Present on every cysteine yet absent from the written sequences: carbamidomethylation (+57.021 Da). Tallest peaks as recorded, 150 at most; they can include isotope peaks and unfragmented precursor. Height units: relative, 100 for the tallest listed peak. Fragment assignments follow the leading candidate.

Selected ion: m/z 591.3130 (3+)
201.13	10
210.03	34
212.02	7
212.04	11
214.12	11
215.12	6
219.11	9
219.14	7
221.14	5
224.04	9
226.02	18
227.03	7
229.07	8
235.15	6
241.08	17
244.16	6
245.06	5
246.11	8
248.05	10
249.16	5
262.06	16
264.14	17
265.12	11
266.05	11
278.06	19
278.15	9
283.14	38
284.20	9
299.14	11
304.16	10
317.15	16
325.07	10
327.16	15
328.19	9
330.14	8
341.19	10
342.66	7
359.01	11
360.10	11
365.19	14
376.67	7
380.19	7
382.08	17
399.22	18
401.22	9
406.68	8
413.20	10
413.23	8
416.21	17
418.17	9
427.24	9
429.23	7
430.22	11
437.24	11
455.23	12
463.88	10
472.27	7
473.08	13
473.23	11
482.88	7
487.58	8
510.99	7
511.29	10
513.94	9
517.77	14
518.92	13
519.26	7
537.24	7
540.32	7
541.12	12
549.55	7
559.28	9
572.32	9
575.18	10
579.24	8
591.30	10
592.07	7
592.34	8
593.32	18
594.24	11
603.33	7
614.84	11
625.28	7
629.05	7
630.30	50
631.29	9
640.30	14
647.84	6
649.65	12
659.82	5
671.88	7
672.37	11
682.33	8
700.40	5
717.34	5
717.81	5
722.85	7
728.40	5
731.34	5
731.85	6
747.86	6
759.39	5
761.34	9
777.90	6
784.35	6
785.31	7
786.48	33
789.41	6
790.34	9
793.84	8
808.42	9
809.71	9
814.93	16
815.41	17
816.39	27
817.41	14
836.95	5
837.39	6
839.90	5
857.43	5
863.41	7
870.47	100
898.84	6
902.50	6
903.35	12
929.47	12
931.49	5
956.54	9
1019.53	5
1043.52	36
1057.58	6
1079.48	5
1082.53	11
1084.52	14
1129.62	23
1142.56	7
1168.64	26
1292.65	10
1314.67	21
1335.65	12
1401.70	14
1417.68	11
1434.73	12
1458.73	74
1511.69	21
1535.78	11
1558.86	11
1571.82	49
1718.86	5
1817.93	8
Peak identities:
- y3, 399.22
- y6, 630.30
- y7²⁺, 365.19
- y8, 816.39
- y9, 929.47
- y10, 1043.52
- y13, 1314.67
- y14, 1401.70
- y15, 1458.73
- y16, 1571.82
- b10, 956.54
- y16-NH3²⁺, 777.90
- int. GSTA, 317.15
Candidate: SILGSTAVNLSVSSGSHR
P(correct): 0.99
PTMs: none
Elemental formula: C73H126N24O27
Mass error: -3.0 ppm
Matched intensity: 19%
Cleavages seen: 10 of 17
Source protein: GTPase MTG2, mitochondrial (MTG2, P38860)
Residues: 209-226
Species: Saccharomyces cerevisiae

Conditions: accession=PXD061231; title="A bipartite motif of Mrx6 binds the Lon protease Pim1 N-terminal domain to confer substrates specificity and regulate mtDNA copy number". Species of origin: Saccharomyces cerevisiae. The sample: material: mitochondria. The digesting enzyme was trypsin. Acquisition instrument: impact II. Charge deconvolution was applied to those fragments whose charge was readable.